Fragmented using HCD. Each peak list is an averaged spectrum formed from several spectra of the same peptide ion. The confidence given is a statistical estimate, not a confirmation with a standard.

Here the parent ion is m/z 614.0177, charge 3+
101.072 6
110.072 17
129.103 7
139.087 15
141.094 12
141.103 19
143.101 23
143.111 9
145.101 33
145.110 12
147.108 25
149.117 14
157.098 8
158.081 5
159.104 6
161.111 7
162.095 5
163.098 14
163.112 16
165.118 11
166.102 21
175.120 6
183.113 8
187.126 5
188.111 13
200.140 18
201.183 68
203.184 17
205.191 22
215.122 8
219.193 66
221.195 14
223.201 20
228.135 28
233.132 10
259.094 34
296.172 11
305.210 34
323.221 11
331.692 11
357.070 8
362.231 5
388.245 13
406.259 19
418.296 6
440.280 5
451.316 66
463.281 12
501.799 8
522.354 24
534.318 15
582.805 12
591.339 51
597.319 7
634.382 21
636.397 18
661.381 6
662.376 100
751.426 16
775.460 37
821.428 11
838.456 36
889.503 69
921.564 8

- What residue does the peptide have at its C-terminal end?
  Lysine (K).

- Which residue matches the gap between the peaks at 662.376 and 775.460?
  Spacing 113.084 -> leucine or isoleucine (L/I), residue mass 113.084.

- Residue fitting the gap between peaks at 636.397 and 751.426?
  The difference is 115.029, which corresponds to aspartate (D), residue mass 115.027.

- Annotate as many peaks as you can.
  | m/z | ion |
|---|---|
| 662.376 | b5 |
| 889.503 | b7 |
| 451.316 | y1 |
| 591.339 | b4 |
| 775.460 | b6 |
| 838.456 | y5 |
| 305.210 | whole tag |
| 522.354 | y2 |
| 634.382 | a5 |
| 406.259 | b1 |
| 636.397 | y3 |
| 751.426 | y4 |
| 534.318 | b3 |
| 463.281 | b2 |
| 821.428 | y5-NH3 |

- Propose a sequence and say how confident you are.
    [+304.2054]-TGAGALNISDNAK[+304.2054] (secure, 99%)

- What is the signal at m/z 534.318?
  That's b3 at m/z 534.318, in other words the first 3 residues (TGA), charge 1+.

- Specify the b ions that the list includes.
  b1, b2, b3, b4, b5, b6 and b7.

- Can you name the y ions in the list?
  y1, y2, y3, y4 and y5.